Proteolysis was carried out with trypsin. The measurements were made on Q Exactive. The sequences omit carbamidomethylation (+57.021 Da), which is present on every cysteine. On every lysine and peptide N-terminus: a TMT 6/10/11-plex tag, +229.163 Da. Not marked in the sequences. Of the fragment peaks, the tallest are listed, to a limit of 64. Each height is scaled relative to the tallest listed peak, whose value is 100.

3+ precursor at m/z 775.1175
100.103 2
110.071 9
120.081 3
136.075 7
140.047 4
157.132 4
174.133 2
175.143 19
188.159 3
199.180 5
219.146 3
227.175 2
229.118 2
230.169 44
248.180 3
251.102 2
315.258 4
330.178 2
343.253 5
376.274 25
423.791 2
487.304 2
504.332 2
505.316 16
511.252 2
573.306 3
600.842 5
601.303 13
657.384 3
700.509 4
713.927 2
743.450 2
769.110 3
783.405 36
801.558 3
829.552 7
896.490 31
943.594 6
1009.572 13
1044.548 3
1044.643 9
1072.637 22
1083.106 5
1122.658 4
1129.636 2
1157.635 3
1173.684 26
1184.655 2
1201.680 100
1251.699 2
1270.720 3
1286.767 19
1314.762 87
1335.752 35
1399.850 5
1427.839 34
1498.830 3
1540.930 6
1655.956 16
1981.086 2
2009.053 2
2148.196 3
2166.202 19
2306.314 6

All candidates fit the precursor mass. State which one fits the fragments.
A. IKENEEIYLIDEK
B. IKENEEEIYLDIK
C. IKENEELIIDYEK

C.

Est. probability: 99%
Peak identities: imm(Y) 136.075, internal-LI-CO 199.180, internal-LI 227.175, internal-ID 229.118, intact tag 230.169, a1 315.258, b1 343.253, y1 376.274, y2-H2O 487.304, y2 505.316, b2 700.509, parent-H2O³⁺ 769.110, y4 783.405, a3 801.558, b3 829.552, y5 896.490, b4 943.594, y6 1009.572, a5 1044.643, b5 1072.637, y7 1122.658, a6 1173.684, b6-NH3 1184.655, b6 1201.680, y8 1251.699, a7 1286.767, b7 1314.762, a8 1399.850, b8 1427.839, b9 1540.930, b10 1655.956, y12 1981.086